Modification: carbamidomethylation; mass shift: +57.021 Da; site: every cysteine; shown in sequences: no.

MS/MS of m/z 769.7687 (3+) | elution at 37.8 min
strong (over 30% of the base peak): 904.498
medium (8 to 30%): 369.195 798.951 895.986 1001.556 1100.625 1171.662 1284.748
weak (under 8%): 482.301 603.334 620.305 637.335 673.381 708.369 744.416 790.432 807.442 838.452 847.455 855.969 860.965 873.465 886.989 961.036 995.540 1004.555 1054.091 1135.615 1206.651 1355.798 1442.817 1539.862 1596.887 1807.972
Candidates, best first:
  TVVSIPNGPSALAVKEAAWGLAR [firm, 99%]
Formula: C104H171N29O30; Error: +4.2 ppm; Bonds covered: 16 of 22; Order not shown by the fragments: T1-V2, A18-R23
Identified fragments:
482.301 → b5-H2O
673.381 → y6
744.416 → y7
790.432 → y16-NH3^2
798.951 → y16^2
855.969 → y17^2
873.465 → y8
895.986 → y18-NH3^2
904.498 → y18^2
961.036 → y19^2
995.540 → y20-H2O^2
1001.556 → y9
1004.555 → y20^2
1054.091 → y21^2
1100.625 → y10
1171.662 → y11
1284.748 → y12
1355.798 → y13
1442.817 → y14
1539.862 → y15
1596.887 → y16
1807.972 → y18

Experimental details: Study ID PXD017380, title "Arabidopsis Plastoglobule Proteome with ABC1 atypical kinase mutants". Sample organism: Arabidopsis thaliana. The proteins had been digested by trypsin. The instrument was Q Exactive.